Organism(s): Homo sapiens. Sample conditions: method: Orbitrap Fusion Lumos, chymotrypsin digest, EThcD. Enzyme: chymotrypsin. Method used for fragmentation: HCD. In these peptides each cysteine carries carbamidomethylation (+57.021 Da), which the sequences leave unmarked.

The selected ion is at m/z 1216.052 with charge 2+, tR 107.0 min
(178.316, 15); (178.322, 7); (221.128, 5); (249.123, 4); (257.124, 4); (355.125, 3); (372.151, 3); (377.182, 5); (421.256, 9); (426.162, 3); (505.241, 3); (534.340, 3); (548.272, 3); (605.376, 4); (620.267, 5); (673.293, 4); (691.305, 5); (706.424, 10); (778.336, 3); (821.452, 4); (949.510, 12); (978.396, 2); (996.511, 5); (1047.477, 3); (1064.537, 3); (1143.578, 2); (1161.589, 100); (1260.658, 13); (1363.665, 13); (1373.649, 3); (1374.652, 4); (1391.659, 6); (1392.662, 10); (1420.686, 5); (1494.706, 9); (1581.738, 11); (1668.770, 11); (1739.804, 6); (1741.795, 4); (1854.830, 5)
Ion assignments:
y(3) +RVF 421.256
y(4) +I 534.340
y(5) +A 605.376
y(6) +T 706.424
y(7) +D 821.452
y(8) +Q 949.510
y(9) +D 1064.537
y(10) +P 1161.589
y(11) +V 1260.658
y(12) +C 1420.686
y(15) +SSM[+15.9949] 1741.795
b(2) +TF 249.123
b(3) +Q 377.182
b(4) +Q 505.241
y(10)-18 1143.578
b(6)-17 673.293
a(2) 221.128
int QQ 257.124
Sequence: TFQQNASSM[+15.9949]CVPDQDTAIRVF [firm]
Modified residues: oxidation on M9; Share of listed intensity explained: 59%; Stretches of unproven order: T1-F2, N5-A6, S7-M9, R19-F21